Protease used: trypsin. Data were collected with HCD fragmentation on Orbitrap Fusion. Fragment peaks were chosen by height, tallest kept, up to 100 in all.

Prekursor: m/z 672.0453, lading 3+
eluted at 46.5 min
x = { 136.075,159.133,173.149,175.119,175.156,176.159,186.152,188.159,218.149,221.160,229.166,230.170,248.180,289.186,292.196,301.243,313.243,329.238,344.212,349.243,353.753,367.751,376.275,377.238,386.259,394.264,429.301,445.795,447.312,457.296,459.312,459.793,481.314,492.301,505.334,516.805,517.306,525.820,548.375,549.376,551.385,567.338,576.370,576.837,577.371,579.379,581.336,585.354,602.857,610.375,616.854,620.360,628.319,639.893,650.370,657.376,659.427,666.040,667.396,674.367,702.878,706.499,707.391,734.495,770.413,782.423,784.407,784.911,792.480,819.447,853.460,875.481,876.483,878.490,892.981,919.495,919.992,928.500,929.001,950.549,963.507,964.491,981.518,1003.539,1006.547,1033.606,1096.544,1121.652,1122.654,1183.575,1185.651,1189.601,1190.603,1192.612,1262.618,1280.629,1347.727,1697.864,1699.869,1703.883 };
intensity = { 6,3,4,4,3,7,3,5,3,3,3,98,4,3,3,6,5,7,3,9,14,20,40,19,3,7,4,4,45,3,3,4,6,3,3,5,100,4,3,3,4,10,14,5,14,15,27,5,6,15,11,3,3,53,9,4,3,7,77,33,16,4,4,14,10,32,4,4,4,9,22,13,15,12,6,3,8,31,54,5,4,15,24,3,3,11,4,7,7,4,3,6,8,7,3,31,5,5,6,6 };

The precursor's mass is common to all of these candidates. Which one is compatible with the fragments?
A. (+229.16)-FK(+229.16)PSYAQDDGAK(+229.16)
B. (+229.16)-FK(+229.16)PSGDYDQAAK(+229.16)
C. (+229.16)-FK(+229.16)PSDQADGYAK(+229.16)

Best fit: C

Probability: 0.99
Fragment matches: imm(Y) 136.08; whole tag 230.17; a1 349.24; b2^2 367.75; y1 376.28; b1 377.24; y2-H2O 429.30; y2 447.31; b4^2 459.79; b5^2 517.31; b6^2 581.34; y3 610.38; b7^2 616.85; y4-NH3 650.37; K(+229.16)PSD internal 657.38; prec-H2O^3 666.04; y4 667.40; b8^2 674.37; b9^2 702.88; a2 706.50; b2 734.50; y5 782.42; b10^2 784.41; b10^2 iso1 784.91; y11^2 819.45; y6 853.46; y7-H2O 963.51; y7-NH3 964.49; y7 981.52; b5 1033.61; y8 1096.54; y9 1183.58; y10-H2O 1262.62; y10 1280.63; b8 1347.73